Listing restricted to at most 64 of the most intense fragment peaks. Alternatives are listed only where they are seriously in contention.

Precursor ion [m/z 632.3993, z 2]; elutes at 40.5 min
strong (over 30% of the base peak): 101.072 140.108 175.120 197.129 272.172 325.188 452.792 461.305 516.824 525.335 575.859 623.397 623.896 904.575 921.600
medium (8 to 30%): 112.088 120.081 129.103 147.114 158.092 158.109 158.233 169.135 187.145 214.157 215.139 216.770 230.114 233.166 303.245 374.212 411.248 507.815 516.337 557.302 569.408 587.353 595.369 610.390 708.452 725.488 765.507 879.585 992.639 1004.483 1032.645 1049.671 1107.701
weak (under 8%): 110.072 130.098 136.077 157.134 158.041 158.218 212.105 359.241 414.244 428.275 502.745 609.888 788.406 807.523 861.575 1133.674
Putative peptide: ITQPVLK[Propionyl]RPR (90%)
PTMs: propionylation on K7
Chemical formula: C57H102N18O14
Calculated mass: 1262.7823 Da
Explained intensity: 69%
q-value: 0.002
Taxon: Homo sapiens
Measured neutral mass: 1262.784 Da
Order not shown by the fragments: P4-V5, L6-K7
Ion assignments: 175.120 -> y1 | 272.172 -> y2 | 428.275 -> y3 | 725.488 -> y5 | 921.600 -> y7 | 461.305 -> y7²⁺ | 1049.671 -> y8 | 525.335 -> y8²⁺ | 575.859 -> y9²⁺ | 215.139 -> b2 | 992.639 -> b8 | 158.092 -> y1-NH3 | 411.248 -> y3-NH3 | 595.369 -> y4-NH3 | 708.452 -> y5-NH3 | 807.523 -> y6-NH3 | 904.575 -> y7-NH3 | 452.792 -> y7-NH3²⁺ | 1032.645 -> y8-NH3 | 516.824 -> y8-NH3²⁺ | 1133.674 -> y9-NH3 | 197.129 -> b2-H2O | 325.188 -> b3-H2O | 187.145 -> a2 | 623.397 -> p-H2O²⁺ | 623.896 -> p-NH3²⁺ | 212.105 -> internal-TQ-H2O | 230.114 -> internal-TQ | 101.072 -> imm(Q) | 112.088 -> imm(R-NH3)

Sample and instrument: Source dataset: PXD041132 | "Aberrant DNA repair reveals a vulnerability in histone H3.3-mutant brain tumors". Sample organism: Homo sapiens. Sample conditions: strain: U2OS; material: cells (histone gel bands from total extract). Enzyme used for proteolysis: trypsin. Instrument and fragmentation method: Q Exactive HF, HCD.